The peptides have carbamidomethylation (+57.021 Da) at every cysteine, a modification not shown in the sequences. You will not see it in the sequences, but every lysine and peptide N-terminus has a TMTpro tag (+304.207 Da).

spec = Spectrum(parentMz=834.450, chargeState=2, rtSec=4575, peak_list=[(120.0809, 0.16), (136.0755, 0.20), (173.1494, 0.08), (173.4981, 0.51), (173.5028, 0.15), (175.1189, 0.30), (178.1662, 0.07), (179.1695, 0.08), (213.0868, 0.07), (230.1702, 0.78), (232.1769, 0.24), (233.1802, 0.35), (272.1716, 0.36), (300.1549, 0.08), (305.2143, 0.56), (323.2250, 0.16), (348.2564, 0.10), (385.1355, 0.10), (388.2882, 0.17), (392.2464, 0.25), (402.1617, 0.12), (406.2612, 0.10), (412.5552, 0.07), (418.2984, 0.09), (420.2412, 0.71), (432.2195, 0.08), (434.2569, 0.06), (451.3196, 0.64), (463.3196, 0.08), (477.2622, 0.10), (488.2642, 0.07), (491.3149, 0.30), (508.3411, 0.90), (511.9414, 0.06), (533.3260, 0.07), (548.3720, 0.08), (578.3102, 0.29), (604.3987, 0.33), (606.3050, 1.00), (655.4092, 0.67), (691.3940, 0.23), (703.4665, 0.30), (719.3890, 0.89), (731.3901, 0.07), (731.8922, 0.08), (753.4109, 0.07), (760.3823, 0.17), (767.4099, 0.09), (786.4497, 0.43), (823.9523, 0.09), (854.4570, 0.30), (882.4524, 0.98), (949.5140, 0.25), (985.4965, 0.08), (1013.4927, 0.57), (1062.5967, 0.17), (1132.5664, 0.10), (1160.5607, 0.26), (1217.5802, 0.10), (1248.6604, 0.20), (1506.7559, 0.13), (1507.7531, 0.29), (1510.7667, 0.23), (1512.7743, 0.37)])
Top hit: DGELYMFGK
ID confidence: 0.99
Formula: C64[13C]14H120N12[15N]4O21S
Explained intensity: 61%
Backbone bonds with an ion: 8 of 8
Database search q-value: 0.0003
Residues the ladder does not order: none
Ion assignments:
  451.3196 y1
  508.3411 y2
  655.4092 y3
  786.4497 y4
  949.5140 y5
  1062.5967 y6
  1248.6604 y8
  420.2412 b1
  477.2622 b2
  606.3050 b3
  719.3890 b4
  882.4524 b5
  1013.4927 b6
  1160.5607 b7
  1217.5802 b8
  491.3149 y2-NH3
  392.2464 a1
  578.3102 a3
  691.3940 a4
  854.4570 a5
  985.4965 a6
  1132.5664 a7
  300.1549 int(GEL)
  120.0809 imm F
  136.0755 imm Y
  305.2143 whole tag

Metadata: The sample under study is from Rattus norvegicus. Sample conditions: material: whole brain. The peptides come from proteins digested with trypsin. Recorded with HCD fragmentation (instrument: Orbitrap Fusion).